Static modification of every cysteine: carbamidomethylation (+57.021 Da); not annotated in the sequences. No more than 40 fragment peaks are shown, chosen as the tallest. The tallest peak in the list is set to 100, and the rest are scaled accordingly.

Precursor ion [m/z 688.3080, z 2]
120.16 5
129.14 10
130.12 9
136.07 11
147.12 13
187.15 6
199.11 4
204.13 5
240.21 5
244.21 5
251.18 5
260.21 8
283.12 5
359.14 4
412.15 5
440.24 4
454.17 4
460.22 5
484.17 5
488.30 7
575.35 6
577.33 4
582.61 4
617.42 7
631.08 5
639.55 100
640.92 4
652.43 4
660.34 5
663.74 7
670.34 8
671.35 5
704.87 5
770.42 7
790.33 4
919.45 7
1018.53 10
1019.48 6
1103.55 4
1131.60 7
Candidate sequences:
  RDSERSHS(+79.97)PPK: toss-up
  RDSERS(+79.97)HSPPK: long shot
  RDS(+79.97)ERSHSPPK: long shot
Same sequence; the site is what is uncertain.
Protein: Anoctamin-8 (ANO8, Q9HCE9)
Residues: 1037-1047
Organism: Homo sapiens
Peak annotations (best match): 147.12 = y1, 359.14 = b3, 488.30 = b4, 790.33 = y7-H3PO4, 919.45 = y8-H3PO4, 1018.53 = b8-NH3, 1131.60 = b10-H3PO4, 129.14 = a1 or y1-H2O, 639.55 = precursor-H3PO4++, 1019.48 = b8-NH3 M+1

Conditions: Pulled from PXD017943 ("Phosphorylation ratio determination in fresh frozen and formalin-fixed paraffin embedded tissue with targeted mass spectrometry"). organism=Homo sapiens. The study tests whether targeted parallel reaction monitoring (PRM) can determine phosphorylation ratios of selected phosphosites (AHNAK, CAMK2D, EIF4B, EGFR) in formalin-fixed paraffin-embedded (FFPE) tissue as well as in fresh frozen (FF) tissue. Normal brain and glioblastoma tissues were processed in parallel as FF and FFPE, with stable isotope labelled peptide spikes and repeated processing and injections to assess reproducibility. Sample conditions: material: fresh frozen brain tissue; clinical group: normal brain. Data acquired on Orbitrap Fusion Lumos. Low-resolution MS/MS; allow 0.5 m/z on fragment masses.